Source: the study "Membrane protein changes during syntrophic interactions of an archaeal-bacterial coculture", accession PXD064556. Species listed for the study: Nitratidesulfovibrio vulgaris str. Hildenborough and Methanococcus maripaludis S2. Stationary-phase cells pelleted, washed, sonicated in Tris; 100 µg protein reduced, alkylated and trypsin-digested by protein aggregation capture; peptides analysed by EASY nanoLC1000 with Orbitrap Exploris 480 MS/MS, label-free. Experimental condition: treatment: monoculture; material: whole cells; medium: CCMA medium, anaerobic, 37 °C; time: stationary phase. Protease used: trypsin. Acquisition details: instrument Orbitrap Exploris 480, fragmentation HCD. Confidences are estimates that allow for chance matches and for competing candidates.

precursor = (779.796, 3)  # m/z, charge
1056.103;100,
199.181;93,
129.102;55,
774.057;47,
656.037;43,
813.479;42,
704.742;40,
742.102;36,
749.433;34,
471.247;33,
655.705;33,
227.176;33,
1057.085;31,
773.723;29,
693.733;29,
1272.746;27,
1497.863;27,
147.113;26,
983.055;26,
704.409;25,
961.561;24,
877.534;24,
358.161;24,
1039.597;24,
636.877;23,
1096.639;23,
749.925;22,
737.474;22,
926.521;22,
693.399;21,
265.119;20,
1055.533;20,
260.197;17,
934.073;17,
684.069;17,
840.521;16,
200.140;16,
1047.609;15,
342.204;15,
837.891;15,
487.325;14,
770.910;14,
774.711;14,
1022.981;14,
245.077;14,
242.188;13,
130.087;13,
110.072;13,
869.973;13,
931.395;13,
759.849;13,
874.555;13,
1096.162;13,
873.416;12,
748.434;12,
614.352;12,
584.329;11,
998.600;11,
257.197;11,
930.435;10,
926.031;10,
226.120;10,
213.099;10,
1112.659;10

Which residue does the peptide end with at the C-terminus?
Lysine, written K.

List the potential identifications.
IIDELKKPQPTISHHLNILK (confidence 99%)

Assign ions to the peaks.
y1+ (147.11), y2+ (260.20), y4+ (487.33), y6+ (737.47), y8+ (961.56), y11+ (1272.75), y11++ (636.88), y13+ (1497.86), y13++ (749.43), y14++ (813.48), y15++ (877.53), y16++ (934.07), y17++ (998.60), y18++ (1056.10), y18+++ (704.41), y19++ (1112.66), y19+++ (742.10), b2+ (227.18), b3+ (342.20), b4+ (471.25), b5+ (584.33), b7+ (840.52), b16++ (926.03), b17++ (983.06), b18++ (1039.60), y1-H2O+ (129.10), y1-NH3+ (130.09), y2-H2O+ (242.19), a2+ (199.18), internal PQ (226.12), internal DE (245.08), internal KK (257.20), internal IDE (358.16), Imm-H (110.07), y18+++ isotope (704.74)